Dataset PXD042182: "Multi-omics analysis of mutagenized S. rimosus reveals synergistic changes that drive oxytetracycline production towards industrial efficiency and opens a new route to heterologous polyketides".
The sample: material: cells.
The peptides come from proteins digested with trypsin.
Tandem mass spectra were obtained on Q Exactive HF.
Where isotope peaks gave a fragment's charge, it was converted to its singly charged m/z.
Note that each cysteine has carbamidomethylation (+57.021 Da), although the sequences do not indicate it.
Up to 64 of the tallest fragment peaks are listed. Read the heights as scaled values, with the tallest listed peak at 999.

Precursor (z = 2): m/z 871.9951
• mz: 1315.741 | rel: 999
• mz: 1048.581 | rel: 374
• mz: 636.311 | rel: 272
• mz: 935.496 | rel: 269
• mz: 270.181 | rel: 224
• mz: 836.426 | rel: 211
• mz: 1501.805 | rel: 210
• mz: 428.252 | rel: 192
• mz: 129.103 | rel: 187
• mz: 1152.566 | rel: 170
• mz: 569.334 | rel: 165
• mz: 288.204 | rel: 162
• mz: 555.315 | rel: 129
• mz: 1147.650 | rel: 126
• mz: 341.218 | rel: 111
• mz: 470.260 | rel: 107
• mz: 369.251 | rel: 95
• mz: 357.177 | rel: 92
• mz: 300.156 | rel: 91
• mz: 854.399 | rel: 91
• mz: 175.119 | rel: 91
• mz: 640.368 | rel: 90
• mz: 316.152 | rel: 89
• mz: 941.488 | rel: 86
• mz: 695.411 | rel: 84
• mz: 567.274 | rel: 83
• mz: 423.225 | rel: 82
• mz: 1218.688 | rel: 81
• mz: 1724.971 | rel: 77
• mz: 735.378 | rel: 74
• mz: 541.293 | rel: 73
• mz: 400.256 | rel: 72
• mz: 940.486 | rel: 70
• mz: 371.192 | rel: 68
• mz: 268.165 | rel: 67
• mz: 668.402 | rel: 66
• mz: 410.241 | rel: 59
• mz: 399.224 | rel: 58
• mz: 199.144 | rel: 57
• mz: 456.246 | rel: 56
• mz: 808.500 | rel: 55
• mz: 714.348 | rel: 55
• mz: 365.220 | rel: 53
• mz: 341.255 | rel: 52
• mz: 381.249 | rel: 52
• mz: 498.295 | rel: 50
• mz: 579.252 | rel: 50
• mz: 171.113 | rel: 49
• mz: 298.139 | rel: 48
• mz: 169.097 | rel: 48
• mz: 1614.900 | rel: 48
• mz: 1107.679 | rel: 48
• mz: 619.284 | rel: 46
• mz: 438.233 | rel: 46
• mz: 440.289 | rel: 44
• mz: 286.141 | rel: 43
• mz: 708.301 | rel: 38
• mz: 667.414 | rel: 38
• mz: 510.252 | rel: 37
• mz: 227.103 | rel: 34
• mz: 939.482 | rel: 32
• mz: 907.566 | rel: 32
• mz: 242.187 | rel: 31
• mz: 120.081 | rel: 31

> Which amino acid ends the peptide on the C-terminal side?
Arginine (R)

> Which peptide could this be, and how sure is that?
KLGEPAVIVTVPGSGYR (prob. 99%)

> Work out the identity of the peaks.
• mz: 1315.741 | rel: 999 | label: y13
• mz: 1048.581 | rel: 374 | label: y10
• mz: 636.311 | rel: 272 | label: y6
• mz: 935.496 | rel: 269 | label: y9
• mz: 270.181 | rel: 224 | label: n/a
• mz: 836.426 | rel: 211 | label: y8
• mz: 1501.805 | rel: 210 | label: y15
• mz: 428.252 | rel: 192 | label: b4
• mz: 129.103 | rel: 187 | label: n/a
• mz: 1152.566 | rel: 170 | label: n/a
• mz: 569.334 | rel: 165 | label: n/a
• mz: 288.204 | rel: 162 | label: n/a
• mz: 555.315 | rel: 129 | label: n/a
• mz: 1147.650 | rel: 126 | label: y11
• mz: 341.218 | rel: 111 | label: n/a
• mz: 470.260 | rel: 107 | label: n/a
• mz: 369.251 | rel: 95 | label: n/a
• mz: 357.177 | rel: 92 | label: n/a
• mz: 300.156 | rel: 91 | label: int(LGE)
• mz: 854.399 | rel: 91 | label: n/a
• mz: 175.119 | rel: 91 | label: y1
• mz: 640.368 | rel: 90 | label: n/a
• mz: 316.152 | rel: 89 | label: n/a
• mz: 941.488 | rel: 86 | label: n/a
• mz: 695.411 | rel: 84 | label: b7
• mz: 567.274 | rel: 83 | label: n/a
• mz: 423.225 | rel: 82 | label: n/a
• mz: 1218.688 | rel: 81 | label: y12
• mz: 1724.971 | rel: 77 | label: n/a
• mz: 735.378 | rel: 74 | label: y7
• mz: 541.293 | rel: 73 | label: n/a
• mz: 400.256 | rel: 72 | label: a4
• mz: 940.486 | rel: 70 | label: n/a
• mz: 371.192 | rel: 68 | label: n/a
• mz: 268.165 | rel: 67 | label: int(PAV)
• mz: 668.402 | rel: 66 | label: n/a
• mz: 410.241 | rel: 59 | label: b4-H2O
• mz: 399.224 | rel: 58 | label: n/a
• mz: 199.144 | rel: 57 | label: n/a
• mz: 456.246 | rel: 56 | label: n/a
• mz: 808.500 | rel: 55 | label: b8
• mz: 714.348 | rel: 55 | label: n/a
• mz: 365.220 | rel: 53 | label: n/a
• mz: 341.255 | rel: 52 | label: n/a
• mz: 381.249 | rel: 52 | label: int(PAVI)
• mz: 498.295 | rel: 50 | label: n/a
• mz: 579.252 | rel: 50 | label: n/a
• mz: 171.113 | rel: 49 | label: int(LG)
• mz: 298.139 | rel: 48 | label: int(EPA)
• mz: 169.097 | rel: 48 | label: int(PA)
• mz: 1614.900 | rel: 48 | label: y16
• mz: 1107.679 | rel: 48 | label: b11
• mz: 619.284 | rel: 46 | label: y6-NH3
• mz: 438.233 | rel: 46 | label: n/a
• mz: 440.289 | rel: 44 | label: n/a
• mz: 286.141 | rel: 43 | label: n/a
• mz: 708.301 | rel: 38 | label: n/a
• mz: 667.414 | rel: 38 | label: a7
• mz: 510.252 | rel: 37 | label: n/a
• mz: 227.103 | rel: 34 | label: int(EP)
• mz: 939.482 | rel: 32 | label: n/a
• mz: 907.566 | rel: 32 | label: b9
• mz: 242.187 | rel: 31 | label: b2
• mz: 120.081 | rel: 31 | label: n/a

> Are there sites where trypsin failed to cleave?
Cleavage did not occur after K1; the total is 1.